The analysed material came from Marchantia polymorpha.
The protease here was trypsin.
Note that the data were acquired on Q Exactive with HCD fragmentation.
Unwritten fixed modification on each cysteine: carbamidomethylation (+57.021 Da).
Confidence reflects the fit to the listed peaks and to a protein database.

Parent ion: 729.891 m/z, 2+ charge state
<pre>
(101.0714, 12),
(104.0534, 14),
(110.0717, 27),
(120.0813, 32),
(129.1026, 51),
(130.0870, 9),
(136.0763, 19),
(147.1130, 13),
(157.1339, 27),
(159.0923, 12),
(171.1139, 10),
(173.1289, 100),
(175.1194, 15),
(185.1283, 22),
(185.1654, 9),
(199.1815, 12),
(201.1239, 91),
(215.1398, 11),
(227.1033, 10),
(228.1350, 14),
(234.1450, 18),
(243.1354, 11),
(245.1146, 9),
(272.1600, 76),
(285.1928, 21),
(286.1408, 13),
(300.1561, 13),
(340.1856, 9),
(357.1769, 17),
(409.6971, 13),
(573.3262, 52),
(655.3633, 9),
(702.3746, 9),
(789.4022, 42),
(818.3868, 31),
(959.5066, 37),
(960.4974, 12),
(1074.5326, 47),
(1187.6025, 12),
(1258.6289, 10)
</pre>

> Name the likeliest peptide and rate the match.
SIALDGLSEPEISK (confidence 99%)

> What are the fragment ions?
129.1026: y1-H2O; 130.0870: y1-NH3; 147.1130: y1; 157.1339: internal-IA-CO; 171.1139: internal-GL; 173.1289: a2; 185.1283: internal-IA; 201.1239: b2; 215.1398: internal-EI-CO; 227.1033: internal-EP; 234.1450: y2; 243.1354: internal-EI; 272.1600: b3; 286.1408: internal-LDG; 300.1561: internal-ALD; 340.1856: internal-PEI; 357.1769: internal-ALDG; 573.3262: y5; 702.3746: y6; 789.4022: y7; 959.5066: y9; 1074.5326: y10; 1187.6025: y11

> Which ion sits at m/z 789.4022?
The peak at m/z 789.4022 comes from y7, that is, the last 7 residues (SEPEISK), charge 1+.

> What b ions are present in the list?
b2 and b3.

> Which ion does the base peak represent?
It is a2 at m/z 173.1289: the first 2 residues (SI), charge 1+, minus CO.